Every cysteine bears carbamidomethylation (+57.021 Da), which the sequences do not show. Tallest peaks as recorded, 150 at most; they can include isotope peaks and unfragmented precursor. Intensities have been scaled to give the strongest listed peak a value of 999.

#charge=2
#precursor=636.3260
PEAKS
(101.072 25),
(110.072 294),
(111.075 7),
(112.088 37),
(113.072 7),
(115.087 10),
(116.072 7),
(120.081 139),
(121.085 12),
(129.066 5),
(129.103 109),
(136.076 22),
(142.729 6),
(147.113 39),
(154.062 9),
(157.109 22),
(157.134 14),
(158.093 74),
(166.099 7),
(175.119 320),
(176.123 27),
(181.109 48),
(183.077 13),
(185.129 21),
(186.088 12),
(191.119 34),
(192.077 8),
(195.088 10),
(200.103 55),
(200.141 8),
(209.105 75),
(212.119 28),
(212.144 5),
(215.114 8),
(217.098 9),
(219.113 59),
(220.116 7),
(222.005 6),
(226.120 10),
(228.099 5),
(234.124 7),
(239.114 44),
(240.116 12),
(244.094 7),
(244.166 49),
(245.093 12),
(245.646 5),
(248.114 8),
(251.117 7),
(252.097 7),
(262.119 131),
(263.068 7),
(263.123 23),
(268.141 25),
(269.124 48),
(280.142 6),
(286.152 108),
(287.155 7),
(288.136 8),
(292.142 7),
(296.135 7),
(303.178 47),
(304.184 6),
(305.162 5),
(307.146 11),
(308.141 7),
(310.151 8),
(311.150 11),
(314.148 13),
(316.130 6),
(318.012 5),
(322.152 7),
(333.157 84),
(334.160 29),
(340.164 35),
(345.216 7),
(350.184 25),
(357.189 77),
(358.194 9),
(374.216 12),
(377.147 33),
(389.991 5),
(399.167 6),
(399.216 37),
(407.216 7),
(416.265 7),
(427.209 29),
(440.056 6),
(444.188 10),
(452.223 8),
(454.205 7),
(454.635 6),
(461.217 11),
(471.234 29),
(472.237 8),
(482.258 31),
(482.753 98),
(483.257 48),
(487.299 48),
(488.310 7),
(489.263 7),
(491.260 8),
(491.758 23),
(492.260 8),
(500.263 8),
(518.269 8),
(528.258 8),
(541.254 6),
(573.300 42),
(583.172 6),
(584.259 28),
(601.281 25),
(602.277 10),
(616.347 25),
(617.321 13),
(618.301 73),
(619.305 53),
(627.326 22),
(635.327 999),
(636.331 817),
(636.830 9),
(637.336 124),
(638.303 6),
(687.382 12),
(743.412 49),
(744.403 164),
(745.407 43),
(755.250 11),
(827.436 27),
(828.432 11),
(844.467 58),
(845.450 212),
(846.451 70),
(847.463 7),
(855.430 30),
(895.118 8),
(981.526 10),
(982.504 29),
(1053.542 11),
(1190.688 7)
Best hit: FAAHTGAQ[Deamidated]AIAGR (almost certain, 99%)
Chemical formula: C55H86N18O17
Share of listed intensity explained: 54%
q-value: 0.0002
Protein: Small ribosomal subunit protein uS11 (rps-0, Q01291)
Protein positions: 92-104
Organism: Neurospora crassa
Residues whose order the peaks leave open: F1-A2, A11-G12
Assigned peaks:
- precursor++, 636.331
- y1, 175.119
- imm. H, 110.072
- y9, 845.450
- y8, 744.403
- imm. F, 120.081
- y3-NH3, 286.152
- y10-H2O++, 482.753
- internal AH, 209.105
- y1-NH3, 158.093
- y9 M+1, 846.451
- b2, 219.113
- y5, 487.299
- y10-H2O++ M+1, 483.257
- internal AH-CO, 181.109
- y3, 303.178
- internal HT, 239.114
- y8 M+1, 745.407
- imm. R-NH3, 112.088
- a4, 399.216
- a2, 191.119
- b4, 427.209
- y10, 982.504
- y1 M+1, 176.123
- y9-H2O, 827.436
- y6, 616.347
- internal GA-CO, 101.072
- y10++, 491.758
- y1-H2O, 157.109
- precursor-H2O++, 627.326
- internal AI, 185.129
- internal AI-CO, 157.134
- imm. F M+1, 121.085
- y7, 687.382
- internal HT M+1, 240.116
- y9-H2O M+1, 828.432
- y11, 1053.542
- precursor++ M+1, 636.830
- b5, 528.258
- y11-H2O++, 518.269
- y2-NH3, 215.114
- a5, 500.263
- y10++ M+1, 492.260
- internal AHT, 310.151
- b2 M+1, 220.116
- internal AHT-H2O, 292.142
- y4, 416.265
- imm. H M+1, 111.075
- y3-NH3 M+1, 287.155
- internal HTG, 296.135
- internal AAH, 280.142
- y3 M+1, 304.184
- b7-H2O, 638.303
- internal GA, 129.066

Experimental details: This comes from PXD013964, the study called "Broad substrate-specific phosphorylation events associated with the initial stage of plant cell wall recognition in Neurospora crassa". The sample derives from Neurospora crassa. Conditions of this sample: strain: FGSC 2489; genotype: wild type; medium: Vogel's salts, pre-grown on 2% sucrose; treatment: D-xylose; dose: 2 mM; time: 2 minute. The protein sample was treated with trypsin for digestion. Mass spectrometer: Q Exactive.